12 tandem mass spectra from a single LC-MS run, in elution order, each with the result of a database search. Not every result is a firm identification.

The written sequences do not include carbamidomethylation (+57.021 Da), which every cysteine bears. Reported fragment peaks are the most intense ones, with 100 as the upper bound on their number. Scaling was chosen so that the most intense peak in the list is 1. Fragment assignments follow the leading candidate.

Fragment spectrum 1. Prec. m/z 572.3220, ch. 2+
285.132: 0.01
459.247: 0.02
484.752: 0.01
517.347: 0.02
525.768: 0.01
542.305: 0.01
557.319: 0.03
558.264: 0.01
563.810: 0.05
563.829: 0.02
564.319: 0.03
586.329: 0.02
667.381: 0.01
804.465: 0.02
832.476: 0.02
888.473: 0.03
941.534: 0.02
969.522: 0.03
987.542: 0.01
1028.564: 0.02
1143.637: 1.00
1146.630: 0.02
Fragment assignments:
459.247  y3
888.473  y8
586.329  b6
832.476  b8
969.522  b9
667.381  b7-18
941.534  a9
563.810  precursor-17^2
1143.637  precursor
Putative peptide: VRASATVFHR, probability 90%
Modified residues: none; Error: -1.2 ppm; Bond coverage: 5 of 9; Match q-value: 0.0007; Protein match: Vitamin B12 receptor (CCNA_01826, A0A0H3C7I0)

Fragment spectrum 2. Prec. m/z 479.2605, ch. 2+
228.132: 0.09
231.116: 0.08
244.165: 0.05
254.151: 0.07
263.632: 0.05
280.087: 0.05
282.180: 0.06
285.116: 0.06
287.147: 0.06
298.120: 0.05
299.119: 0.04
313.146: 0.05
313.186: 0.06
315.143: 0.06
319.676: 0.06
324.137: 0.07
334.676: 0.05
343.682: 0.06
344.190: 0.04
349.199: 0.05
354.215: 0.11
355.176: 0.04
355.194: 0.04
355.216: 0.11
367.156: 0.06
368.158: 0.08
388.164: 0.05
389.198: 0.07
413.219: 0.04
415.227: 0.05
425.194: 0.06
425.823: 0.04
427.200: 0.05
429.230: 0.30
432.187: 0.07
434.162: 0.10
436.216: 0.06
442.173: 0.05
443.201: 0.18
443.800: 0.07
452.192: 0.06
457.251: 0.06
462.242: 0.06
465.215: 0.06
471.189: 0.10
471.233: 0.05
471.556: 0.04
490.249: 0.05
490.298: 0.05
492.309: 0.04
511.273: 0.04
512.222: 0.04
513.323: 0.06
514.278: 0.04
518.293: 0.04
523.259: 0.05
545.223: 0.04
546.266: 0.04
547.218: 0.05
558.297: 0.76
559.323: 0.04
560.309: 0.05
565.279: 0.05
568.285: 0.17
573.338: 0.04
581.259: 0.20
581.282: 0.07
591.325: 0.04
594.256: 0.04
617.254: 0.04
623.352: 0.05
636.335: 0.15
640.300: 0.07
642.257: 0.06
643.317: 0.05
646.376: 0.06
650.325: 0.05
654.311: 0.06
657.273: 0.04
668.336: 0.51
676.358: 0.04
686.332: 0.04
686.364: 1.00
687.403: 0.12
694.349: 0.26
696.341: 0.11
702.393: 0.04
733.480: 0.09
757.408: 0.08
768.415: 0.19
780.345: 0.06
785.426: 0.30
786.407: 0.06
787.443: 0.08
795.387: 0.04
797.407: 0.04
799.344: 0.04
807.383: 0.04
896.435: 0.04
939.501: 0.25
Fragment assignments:
244.165  y2
558.297  y4
686.364  y5
343.682  y5^2
785.426  y6
355.194  y3-17
768.415  y6-17
254.151  b3-18
568.285  b5-18
696.341  b6-18
443.201  int. QWQ
Putative peptide: ATVQWQPK, probability 90%
Modified residues: none; Error: -1.6 ppm; Bond coverage: 4 of 7; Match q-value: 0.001; Protein match: Probable coniferyl aldehyde dehydrogenase (calB, Q9A777)

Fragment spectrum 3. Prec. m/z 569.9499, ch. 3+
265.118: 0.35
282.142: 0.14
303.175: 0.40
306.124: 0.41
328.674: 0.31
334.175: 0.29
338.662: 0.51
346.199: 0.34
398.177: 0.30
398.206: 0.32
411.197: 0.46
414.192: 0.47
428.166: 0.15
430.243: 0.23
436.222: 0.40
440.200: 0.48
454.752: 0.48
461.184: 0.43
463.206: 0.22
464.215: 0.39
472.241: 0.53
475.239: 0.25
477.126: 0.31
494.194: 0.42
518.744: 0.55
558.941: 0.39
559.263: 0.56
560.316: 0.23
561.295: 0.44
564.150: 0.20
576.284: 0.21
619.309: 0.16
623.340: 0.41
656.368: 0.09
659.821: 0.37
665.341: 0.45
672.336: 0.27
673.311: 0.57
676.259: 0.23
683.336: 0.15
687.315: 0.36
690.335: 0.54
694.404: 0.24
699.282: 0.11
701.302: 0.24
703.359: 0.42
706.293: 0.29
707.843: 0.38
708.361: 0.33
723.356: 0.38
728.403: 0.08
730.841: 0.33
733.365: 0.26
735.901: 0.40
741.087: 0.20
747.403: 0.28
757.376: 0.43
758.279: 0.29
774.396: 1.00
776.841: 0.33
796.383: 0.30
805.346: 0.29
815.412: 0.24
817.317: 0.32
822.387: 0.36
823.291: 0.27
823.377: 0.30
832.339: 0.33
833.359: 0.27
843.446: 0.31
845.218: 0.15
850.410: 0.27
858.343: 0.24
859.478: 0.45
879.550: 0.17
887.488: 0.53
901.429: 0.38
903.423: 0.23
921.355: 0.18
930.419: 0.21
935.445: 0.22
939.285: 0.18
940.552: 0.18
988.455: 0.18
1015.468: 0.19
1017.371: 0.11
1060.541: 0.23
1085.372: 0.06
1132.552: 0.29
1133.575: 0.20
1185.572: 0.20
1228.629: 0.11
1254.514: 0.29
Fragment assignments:
303.175  y2
463.206  y3
576.284  y4
690.335  y5
411.197  y6^2
774.396  b6
887.488  b7
1132.552  b9
559.263  y4-17
673.311  y5-17
757.376  b6-17
1228.629  b10-17
859.478  a7
Putative peptide: FRDNLQLMNICQR, probability 95%
Modified residues: only the fixed ones; Error: -3.9 ppm; Bond coverage: 6 of 12; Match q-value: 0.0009; Protein match: Pilus assembly ATPase CpaF (cpaF, A0A0H3CDS2)

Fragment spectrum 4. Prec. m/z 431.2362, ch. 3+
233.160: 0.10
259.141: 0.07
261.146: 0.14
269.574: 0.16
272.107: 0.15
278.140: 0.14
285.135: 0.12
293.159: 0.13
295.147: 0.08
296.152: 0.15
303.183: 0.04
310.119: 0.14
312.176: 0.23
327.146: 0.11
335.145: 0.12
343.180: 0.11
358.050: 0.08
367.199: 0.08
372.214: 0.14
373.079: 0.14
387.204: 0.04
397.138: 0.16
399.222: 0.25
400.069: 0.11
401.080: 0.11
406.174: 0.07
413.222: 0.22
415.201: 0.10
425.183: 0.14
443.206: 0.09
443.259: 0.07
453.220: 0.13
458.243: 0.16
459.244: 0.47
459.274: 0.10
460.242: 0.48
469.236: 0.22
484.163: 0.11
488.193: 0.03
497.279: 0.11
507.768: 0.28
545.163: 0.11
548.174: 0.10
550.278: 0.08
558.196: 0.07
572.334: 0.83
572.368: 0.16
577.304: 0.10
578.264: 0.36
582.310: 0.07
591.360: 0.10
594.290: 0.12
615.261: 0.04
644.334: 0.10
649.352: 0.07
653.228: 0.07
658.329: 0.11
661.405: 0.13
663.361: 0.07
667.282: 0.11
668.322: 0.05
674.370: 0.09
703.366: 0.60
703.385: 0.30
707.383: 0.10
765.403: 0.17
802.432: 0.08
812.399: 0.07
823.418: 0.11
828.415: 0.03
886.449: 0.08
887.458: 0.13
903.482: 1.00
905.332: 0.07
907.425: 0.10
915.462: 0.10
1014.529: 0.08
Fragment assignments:
312.176  y2
459.244  y3
703.366  y5
802.432  y6
903.482  y7
295.147  y2-17
886.449  y7-17
Putative peptide: LFQTVMLFHR, probability 99%
Modified residues: none; Error: -3.0 ppm; Bond coverage: 5 of 9; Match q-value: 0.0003; Protein match: DUF2491 domain-containing protein (CCNA_02449, A0A0H3C9T3)

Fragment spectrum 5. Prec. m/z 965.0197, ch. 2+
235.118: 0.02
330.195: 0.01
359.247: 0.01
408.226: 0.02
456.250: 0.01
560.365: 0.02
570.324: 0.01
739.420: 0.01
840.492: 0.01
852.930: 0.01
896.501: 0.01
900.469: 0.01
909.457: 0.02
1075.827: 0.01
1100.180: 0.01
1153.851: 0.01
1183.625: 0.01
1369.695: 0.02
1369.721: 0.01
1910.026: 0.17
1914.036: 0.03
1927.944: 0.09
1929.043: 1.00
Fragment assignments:
840.492  y8
1183.625  y11
1369.695  y13
896.501  y17^2
235.118  b2
560.365  b5
330.195  b3-18
1929.043  precursor
Putative peptide: HPLVLGEDEVPAAALLER, probability 90%
Modified residues: none; Error: -6.2 ppm; Bond coverage: 5 of 17; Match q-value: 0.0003; Protein match: ATP-dependent nuclease subunit B AddB (addB, A0A0H3CC48)

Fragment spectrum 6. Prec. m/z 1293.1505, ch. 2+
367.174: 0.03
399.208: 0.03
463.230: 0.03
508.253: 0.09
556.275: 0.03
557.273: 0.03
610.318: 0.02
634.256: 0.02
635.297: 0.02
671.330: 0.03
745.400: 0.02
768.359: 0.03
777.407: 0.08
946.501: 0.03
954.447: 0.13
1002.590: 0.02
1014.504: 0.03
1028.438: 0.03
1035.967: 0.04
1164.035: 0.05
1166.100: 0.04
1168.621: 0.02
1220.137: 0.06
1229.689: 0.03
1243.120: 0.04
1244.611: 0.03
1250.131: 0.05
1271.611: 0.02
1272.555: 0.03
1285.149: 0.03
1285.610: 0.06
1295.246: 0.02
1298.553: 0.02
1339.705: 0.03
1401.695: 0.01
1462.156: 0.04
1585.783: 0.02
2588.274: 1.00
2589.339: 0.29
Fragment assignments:
777.407  y7
508.253  b5
768.359  b7
954.447  b8
1285.610  b11
Putative peptide: LAEGHPYWPYAANLPQPEFGSLK, probability 60%; anything else, probability 40%

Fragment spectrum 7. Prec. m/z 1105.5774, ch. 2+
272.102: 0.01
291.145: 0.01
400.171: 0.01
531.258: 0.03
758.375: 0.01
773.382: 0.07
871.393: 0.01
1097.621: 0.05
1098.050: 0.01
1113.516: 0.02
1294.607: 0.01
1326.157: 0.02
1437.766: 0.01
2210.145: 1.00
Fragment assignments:
1097.621  y10
1437.766  y13
531.258  b4
773.382  b6
1113.516  b9
272.102  b2-17
2210.145  precursor
Putative peptide: CKELLEPQDPQEALLSALR, probability 60%; anything else, probability 40%

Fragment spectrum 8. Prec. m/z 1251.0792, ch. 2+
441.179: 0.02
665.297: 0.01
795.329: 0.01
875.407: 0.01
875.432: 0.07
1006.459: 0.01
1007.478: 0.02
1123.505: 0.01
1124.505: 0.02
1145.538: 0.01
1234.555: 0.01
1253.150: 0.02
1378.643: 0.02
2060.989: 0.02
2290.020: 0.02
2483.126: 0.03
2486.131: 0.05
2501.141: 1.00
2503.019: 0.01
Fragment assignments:
665.297  y7
875.432  y9
1006.459  y10
1378.643  y14
2060.989  y20
441.179  b4
795.329  b7
1123.505  b10
1234.555  b12-17
2501.141  precursor
1124.505  b10+i
Putative peptide: DPNNPEQTNIGAPFMPLSMGDAGK, probability 90%
Modified residues: none; Error: +3.0 ppm; Bond coverage: 6 of 23; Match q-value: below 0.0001; Protein match: L-lysine 6-oxidase (CCNA_00591, A0A0H3C436)

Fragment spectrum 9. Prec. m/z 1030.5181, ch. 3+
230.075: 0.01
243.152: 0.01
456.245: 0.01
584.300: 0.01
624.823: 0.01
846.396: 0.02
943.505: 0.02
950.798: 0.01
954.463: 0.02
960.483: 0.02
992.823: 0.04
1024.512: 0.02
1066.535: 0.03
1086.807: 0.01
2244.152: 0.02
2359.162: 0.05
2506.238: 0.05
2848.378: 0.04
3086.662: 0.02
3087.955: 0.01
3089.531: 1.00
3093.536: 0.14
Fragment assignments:
624.823  y10^2
2244.152  y20
2359.162  y21
2506.238  y22
2848.378  y25
992.823  y26^3
584.300  b5
846.396  b7
1024.512  precursor-18^3
3089.531  precursor
Putative peptide: IQNDLFDLGADLATPEQHGKPEWEPLR, probability 60%; anything else, probability 40%

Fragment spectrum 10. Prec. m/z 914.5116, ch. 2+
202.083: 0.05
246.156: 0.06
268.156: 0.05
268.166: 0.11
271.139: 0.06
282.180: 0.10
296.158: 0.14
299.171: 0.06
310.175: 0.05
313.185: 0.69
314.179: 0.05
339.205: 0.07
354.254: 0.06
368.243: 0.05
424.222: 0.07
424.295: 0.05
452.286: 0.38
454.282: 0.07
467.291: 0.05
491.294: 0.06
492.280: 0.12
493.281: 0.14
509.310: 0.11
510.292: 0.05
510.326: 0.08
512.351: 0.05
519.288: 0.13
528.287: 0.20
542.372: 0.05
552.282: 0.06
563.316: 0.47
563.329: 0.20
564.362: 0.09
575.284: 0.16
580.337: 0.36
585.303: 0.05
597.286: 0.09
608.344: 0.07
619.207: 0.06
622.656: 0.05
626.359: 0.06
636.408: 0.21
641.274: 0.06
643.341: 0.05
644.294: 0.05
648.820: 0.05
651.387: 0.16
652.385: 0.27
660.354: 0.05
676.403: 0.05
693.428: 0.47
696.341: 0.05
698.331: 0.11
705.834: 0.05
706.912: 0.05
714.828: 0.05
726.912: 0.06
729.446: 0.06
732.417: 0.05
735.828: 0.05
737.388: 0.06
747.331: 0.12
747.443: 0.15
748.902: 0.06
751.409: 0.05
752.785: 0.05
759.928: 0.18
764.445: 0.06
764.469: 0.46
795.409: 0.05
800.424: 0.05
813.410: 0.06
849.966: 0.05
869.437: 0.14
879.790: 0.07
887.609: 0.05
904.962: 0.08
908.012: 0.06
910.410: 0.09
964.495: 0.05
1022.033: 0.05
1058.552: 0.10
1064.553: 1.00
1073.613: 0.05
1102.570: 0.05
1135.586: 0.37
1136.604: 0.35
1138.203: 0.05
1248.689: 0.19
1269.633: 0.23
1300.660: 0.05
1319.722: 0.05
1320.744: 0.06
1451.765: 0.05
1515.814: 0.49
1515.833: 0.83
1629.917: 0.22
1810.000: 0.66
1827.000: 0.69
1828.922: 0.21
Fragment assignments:
246.156  y2
597.286  y5
698.331  y6
1064.553  y10
1135.586  y11
1248.689  y12
1319.722  y13
660.354  y13^2
1515.833  y15
313.185  b3
509.310  b5
580.337  b6
693.428  b7
764.469  b8
296.158  b3-17
491.294  b5-18
492.280  b5-17
563.316  b6-17
676.403  b7-17
747.443  b8-17
268.166  int. PVA
282.180  int. ALP
452.286  int. PVALA
Putative peptide: QALPVALAPVGLTGMYAR, probability 90%
Modified residues: none; Error: +0.5 ppm; Bond coverage: 8 of 17; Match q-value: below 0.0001; Protein match: L-lactate dehydrogenase (lldD, B8H3Q5)

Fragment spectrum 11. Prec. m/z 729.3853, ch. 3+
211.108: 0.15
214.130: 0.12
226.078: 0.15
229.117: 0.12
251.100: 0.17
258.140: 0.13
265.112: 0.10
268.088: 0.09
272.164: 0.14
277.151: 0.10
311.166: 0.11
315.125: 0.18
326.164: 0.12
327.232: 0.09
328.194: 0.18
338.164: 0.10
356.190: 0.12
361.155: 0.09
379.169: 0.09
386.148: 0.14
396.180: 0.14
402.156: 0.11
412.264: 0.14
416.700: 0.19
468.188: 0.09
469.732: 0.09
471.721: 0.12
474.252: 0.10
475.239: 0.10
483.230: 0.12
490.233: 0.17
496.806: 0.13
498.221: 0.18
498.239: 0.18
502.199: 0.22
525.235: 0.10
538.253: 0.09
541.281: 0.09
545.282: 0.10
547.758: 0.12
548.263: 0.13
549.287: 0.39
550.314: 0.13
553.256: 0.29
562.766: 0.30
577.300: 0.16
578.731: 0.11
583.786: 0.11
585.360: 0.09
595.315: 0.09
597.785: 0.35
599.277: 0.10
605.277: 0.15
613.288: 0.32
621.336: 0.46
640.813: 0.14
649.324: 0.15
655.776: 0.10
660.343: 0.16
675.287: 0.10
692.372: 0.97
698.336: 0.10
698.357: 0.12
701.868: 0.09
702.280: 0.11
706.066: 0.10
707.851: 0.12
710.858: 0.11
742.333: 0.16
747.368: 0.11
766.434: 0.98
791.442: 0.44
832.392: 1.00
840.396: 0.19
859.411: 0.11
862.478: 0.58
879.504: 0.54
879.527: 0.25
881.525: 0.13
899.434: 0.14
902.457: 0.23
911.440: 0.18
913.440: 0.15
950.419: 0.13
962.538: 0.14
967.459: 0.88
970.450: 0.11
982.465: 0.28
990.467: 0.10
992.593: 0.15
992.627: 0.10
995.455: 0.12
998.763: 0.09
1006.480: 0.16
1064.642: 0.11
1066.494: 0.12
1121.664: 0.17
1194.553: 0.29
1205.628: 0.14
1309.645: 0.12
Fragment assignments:
766.434  y6
879.527  y7
992.593  y8
496.806  y8^2
660.343  b6
832.392  b8
416.700  b8^2
995.455  b9
498.239  b9^2
1066.494  b10
1194.553  b12
597.785  b12^2
710.858  b14^2
585.360  y5-18
862.478  y7-17
541.281  b5-18
525.235  b10-17^2
553.256  b11-18^2
701.868  b14-18^2
967.459  a9
Putative peptide: TGRPFTGDYAGALLYETLIK, probability 90%
Modified residues: none; Error: -3.6 ppm; Bond coverage: 7 of 19; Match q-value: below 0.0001; Protein match: Type-5 uracil-DNA glycosylase (CCNA_01618, A0A0H3C7W0)

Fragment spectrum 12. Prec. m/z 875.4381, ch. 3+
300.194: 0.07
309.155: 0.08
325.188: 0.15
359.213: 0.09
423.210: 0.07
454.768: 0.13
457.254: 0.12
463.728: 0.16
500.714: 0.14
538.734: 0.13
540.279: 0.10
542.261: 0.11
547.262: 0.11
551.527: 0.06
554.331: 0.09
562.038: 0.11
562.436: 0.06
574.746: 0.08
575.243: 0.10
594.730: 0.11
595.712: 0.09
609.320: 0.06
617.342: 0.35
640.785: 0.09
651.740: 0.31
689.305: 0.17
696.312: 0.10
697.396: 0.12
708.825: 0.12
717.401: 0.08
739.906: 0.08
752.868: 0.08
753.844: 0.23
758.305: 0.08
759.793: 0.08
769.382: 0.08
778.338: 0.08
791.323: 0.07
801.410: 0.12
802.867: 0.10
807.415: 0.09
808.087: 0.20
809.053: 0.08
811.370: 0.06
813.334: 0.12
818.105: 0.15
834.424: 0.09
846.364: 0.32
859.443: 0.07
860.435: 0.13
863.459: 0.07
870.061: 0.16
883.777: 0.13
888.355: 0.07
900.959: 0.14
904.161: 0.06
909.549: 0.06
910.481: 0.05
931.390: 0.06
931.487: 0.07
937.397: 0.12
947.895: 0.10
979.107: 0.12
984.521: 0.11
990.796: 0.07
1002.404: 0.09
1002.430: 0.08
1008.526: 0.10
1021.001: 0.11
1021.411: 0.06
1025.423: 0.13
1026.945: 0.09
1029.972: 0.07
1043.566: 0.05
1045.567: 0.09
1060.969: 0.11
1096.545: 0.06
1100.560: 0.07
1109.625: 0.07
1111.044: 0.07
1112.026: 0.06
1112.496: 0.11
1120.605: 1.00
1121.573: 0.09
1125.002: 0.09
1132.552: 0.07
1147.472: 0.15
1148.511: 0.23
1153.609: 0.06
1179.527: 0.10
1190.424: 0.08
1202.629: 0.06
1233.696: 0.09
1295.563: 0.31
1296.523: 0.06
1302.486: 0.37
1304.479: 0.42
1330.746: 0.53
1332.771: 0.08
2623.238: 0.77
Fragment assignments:
457.254  y5
454.768  y9^2
1120.605  y11
1233.696  y12
617.342  y12^2
1330.746  y13
846.364  b7
500.714  b9^2
696.312  b12^2
752.868  b13^2
Putative peptide: FNHDFNAPGFFPLPDPLIQGPGAR, probability 90%
Modified residues: none; Error: -1.8 ppm; Bond coverage: 7 of 23; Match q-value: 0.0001; Protein match: Tryptophan--tRNA ligase (trpS, Q9AC05)

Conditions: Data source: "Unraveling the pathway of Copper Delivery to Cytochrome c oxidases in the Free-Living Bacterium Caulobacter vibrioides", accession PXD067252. Sample species: Caulobacter vibrioides NA1000. Conditions of this sample: strain: NA1000; material: whole cells. For digestion, trypsin was used. The measurements were made on timsTOF Pro.